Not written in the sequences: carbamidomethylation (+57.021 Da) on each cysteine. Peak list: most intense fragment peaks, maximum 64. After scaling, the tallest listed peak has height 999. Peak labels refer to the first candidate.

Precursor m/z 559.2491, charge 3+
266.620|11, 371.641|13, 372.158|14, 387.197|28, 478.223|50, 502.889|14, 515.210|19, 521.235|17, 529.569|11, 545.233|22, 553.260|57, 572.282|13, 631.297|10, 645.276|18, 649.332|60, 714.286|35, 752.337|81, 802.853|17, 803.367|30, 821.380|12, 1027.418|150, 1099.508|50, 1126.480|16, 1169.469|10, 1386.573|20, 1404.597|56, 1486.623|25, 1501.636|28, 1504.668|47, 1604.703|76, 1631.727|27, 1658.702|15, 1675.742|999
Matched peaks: {"parent": 1675.742, "b10": 1027.418, "y13^2": 752.337, "y14": 1604.703, "y5": 649.332, "y12": 1404.597, "b14": 1501.636, "y3": 387.197, "y13-NH3": 1486.623, "b13": 1386.573, "y14^2": 802.853, "b11": 1126.480, "b6-H2O": 572.282}
Candidate: ATVGFNNIGDVYPDR with a calcium ion in place of two protons (+37.947 Da); the site is not settled 90%
Protein: Iron complex outermembrane recepter protein (SAMN05444388_101451, A0A1M5GK54)
Protein positions: 881-895
Organism: Flavobacterium johnsoniae
Measured neutral mass: 1674.725 Da

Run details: Source organism: Flavobacterium johnsoniae. Enzyme: trypsin. The instrument used was timsTOF Pro.